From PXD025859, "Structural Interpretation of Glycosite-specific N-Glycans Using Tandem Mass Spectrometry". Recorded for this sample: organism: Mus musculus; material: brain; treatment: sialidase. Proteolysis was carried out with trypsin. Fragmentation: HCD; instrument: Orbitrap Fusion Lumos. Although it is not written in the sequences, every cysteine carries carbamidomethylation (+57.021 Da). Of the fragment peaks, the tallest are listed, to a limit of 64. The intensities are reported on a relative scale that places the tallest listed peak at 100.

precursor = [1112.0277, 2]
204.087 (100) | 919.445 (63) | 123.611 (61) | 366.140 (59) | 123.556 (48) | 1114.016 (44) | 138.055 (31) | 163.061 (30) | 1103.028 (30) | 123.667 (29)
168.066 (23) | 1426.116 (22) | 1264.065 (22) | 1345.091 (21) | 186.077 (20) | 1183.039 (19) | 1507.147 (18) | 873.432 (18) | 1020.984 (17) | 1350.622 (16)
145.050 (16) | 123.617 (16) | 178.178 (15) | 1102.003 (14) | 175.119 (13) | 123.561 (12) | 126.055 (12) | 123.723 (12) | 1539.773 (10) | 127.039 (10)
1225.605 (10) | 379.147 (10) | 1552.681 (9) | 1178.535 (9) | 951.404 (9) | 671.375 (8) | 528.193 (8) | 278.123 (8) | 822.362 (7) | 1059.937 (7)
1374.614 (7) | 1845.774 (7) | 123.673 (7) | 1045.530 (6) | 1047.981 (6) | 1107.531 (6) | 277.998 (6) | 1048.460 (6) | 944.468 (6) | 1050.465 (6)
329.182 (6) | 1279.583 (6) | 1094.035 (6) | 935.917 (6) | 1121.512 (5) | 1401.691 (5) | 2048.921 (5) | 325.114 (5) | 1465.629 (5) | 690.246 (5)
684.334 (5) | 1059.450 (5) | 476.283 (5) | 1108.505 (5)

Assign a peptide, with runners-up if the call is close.
KAEGATLSN[+0.9840]ATGAVESTSQ[+0.9840]AGDR
Match confidence: 0.99

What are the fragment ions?
ion	m/z
y1	175.119
b3	329.182
b7	671.375
y8	822.362
b9	873.432
b10	944.468
y9	951.404
b11	1045.530
y22^2+	1047.981
y10	1050.465
p-18^2+	1103.028
y11	1121.512
y12	1178.535
y13	1279.583
y14	1350.622
b15	1401.691
y15	1465.629
y16	1552.681
b22	2048.921

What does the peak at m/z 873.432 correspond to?
Peak at m/z 873.432, assigned b9: the first 9 residues (KAEGATLSN), charge 1+.

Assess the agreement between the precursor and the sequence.
We calculate m/z 1112.0222, so the error is +4.9 ppm.

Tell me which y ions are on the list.
y1, y8, y9, y10, y11, y12, y13, y14, y15, y16 and y22.